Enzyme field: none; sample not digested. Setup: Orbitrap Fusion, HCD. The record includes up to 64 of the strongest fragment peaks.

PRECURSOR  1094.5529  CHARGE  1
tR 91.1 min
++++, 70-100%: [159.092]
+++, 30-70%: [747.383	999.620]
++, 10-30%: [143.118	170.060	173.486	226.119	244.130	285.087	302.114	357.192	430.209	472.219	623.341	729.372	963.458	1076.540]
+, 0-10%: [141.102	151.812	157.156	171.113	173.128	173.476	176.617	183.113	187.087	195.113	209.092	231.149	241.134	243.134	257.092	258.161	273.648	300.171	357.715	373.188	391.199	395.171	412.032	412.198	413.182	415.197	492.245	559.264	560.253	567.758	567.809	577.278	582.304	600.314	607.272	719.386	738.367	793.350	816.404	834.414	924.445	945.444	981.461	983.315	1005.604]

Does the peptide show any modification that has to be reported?
No, nothing to report.

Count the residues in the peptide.
9 residues.

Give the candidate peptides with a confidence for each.
GLWDKFSEL - 0.99

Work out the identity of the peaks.
- 159.092: imm. W
- 747.383: b(6)
- 302.114: internal WD
- 729.372: b(6)-H2O
- 963.458: b(8)
- 623.341: y(5)
- 244.130: internal DK
- 472.219: b(4)
- 430.209: internal WDK
- 143.118: a(2)
- 1076.540: p-H2O
- 357.192: b(3)
- 834.414: b(7)
- 577.278: internal WDKF
- 738.367: y(6)
- 600.314: b(5)
- 924.445: y(7)
- 171.113: b(2)
- 945.444: b(8)-H2O
- 719.386: a(6)
- 391.199: internal DKF
- 492.245: internal KFSE
- 582.304: b(5)-H2O
- 415.197: internal LWD
- 816.404: b(7)-H2O
- 300.171: internal LW
- 243.134: y(2)-H2O

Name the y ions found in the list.
y5, y6 and y7.

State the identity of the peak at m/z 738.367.
What appears at m/z 738.367 is y(6), namely the last 6 residues (DKFSEL), charge 1+.

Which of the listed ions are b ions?
b2, b3, b4, b5, b6, b7 and b8.

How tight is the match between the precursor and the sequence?
theoretical_mz=1094.5517; error=+1.1 ppm.